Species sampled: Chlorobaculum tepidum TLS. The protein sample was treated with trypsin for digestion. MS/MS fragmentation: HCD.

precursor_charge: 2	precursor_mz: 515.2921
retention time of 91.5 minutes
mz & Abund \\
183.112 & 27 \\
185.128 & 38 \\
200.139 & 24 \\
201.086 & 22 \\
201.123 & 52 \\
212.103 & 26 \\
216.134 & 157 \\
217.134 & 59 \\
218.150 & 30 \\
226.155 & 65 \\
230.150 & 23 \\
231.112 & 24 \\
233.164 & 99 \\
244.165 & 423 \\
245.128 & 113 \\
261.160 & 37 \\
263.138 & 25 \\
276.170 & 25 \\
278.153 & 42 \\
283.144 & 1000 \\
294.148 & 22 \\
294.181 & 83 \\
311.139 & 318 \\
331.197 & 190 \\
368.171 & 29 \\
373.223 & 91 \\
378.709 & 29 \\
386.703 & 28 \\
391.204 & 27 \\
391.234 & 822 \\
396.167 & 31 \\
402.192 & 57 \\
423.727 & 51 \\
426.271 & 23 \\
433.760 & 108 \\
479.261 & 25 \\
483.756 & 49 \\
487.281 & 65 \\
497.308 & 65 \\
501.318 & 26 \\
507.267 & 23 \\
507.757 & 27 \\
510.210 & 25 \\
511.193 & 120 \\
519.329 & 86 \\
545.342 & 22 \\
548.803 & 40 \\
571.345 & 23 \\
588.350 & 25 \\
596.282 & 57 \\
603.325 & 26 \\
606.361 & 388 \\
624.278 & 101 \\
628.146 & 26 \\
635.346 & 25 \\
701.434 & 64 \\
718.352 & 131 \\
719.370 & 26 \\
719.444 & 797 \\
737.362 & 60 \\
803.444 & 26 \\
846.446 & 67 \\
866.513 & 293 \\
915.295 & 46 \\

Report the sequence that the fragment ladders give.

The precursor ion at m/z 515.2921 carries charge 2+, so its neutral mass is 1028.570 Da.

In the y series, reading runs from the C-terminus and begins at water plus a proton (19.018):
y2 294.181: +275.163 = possibly F + K
y3 391.234: +97.053 = P
y4 519.329: +128.095 = K
y5 606.361: +87.032 = S
y6 719.444: +113.083 = L/I
y7 866.513: +147.069 = F
Spacing between the final y ion and MH+: 163.06 = Y

Sequence with mass gaps: YFLSKP<275.163>. Each L may be isoleucine.

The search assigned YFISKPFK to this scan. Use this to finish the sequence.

- FK: calculated 275.163, observed 275.163
The peptide's calculated mass is 1028.570 Da.

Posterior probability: 0.99
Labelled peaks: {"294.181": "y2", "391.234": "y3", "519.329": "y4", "606.361": "y5", "719.444": "y6", "866.513": "y7", "433.760": "y7++", "311.139": "b2", "276.170": "y2-H2O", "373.223": "y3-H2O", "501.318": "y4-H2O", "588.350": "y5-H2O", "701.434": "y6-H2O", "719.370": "b6-NH3", "283.144": "a2", "183.112": "IS-H2O internal", "201.123": "IS internal", "216.134": "SK internal", "217.134": "PF-CO internal", "226.155": "KP internal", "233.164": "FI-CO internal", "245.128": "PF internal", "261.160": "FI internal", "426.271": "ISKP internal"}